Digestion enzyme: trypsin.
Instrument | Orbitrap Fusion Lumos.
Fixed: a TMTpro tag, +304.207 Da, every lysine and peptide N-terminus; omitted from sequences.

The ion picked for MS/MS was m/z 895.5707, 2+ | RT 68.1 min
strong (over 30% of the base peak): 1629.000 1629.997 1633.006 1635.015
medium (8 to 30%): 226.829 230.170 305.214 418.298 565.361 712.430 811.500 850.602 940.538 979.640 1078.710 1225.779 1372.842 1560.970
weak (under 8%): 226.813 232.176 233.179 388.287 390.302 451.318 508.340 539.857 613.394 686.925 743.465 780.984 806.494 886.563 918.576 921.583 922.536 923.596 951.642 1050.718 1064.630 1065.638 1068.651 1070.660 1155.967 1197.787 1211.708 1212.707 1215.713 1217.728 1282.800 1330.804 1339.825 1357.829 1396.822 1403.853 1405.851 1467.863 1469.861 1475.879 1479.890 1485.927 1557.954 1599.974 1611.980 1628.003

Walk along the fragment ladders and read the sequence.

The precursor appears at m/z 895.5707 with charge 2+; its neutral mass is 1789.127 Da.

y ladder, starting at 19.018 for water plus a proton, read from the C-terminus:
y1 451.318: +432.300 = K(+304.21)
y2 508.340: +57.022 = G
y3 565.361: +57.021 = G
y4 712.430: +147.069 = F
y5 811.500: +99.070 = V
y6 940.538: +129.038 = E
y7 1372.842: +432.304 = K(+304.21)
Delta (MH+ - last y): 417.29 = L/I with the terminal +304.21

b-ion series, N-terminus onward, starting at 1.007 (a proton):
b1 418.298: +417.291 = L/I with the terminal +304.21
b2 850.602: +432.304 = K(+304.21)
b3 979.640: +129.038 = E
b4 1078.710: +99.070 = V
b5 1225.779: +147.069 = F
b6 1282.800: +57.021 = G
b7 1339.825: +57.025 = G
Gap between the last b ion and the whole peptide (MH+, less water): 432.30 = K(+304.21)

Matched to LKEVFGGK, 1789.128 Da calc. Telling L from I takes more than these masses.

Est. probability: 99%
Ion assignments:
- 451.318: y1+
- 508.340: y2+
- 565.361: y3+
- 712.430: y4+
- 811.500: y5+
- 940.538: y6+
- 1372.842: y7+
- 686.925: y7++
- 418.298: b1+
- 850.602: b2+
- 979.640: b3+
- 1078.710: b4+
- 539.857: b4++
- 1225.779: b5+
- 613.394: b5++
- 1282.800: b6+
- 1339.825: b7+
- 922.536: y6-H2O+
- 390.302: a1+
- 951.642: a3+
- 1050.718: a4+
- 1197.787: a5+
- 886.563: p-H2O++
- 305.214: intact tag